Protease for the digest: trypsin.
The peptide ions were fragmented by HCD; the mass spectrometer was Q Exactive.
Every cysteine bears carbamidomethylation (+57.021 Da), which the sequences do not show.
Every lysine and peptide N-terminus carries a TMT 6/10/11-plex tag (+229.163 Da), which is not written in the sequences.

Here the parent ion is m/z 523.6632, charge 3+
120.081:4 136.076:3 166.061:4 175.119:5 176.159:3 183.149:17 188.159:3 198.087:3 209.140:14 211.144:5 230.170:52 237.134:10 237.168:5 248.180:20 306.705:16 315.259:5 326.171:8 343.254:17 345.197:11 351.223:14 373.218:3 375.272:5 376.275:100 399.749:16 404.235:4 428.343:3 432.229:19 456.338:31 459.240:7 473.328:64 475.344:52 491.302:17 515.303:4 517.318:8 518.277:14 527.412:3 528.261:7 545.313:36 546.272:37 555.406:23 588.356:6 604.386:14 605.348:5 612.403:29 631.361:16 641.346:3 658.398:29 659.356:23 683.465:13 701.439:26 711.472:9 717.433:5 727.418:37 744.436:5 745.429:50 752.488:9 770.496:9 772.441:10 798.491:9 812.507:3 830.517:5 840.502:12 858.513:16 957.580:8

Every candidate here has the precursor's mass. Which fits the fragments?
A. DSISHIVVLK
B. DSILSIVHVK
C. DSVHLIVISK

Candidate B.

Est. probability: 99%
Fragment annotation: 209.14 [internal-VH-28] | 230.17 [tag ion] | 237.13 [internal-VH] | 306.71 [y3^2] | 345.20 [b1] | 376.28 [y1] | 404.24 [a2] | 432.23 [b2] | 475.34 [y2] | 517.32 [a3] | 545.31 [b3] | 588.36 [b9-18^2] | 604.39 [y9-17^2] | 612.40 [y3] | 658.40 [b4] | 711.47 [y4] | 717.43 [a5] | 727.42 [b5-18] | 745.43 [b5] | 830.52 [a6] | 840.50 [b6-18] | 858.51 [b6] | 957.58 [b7]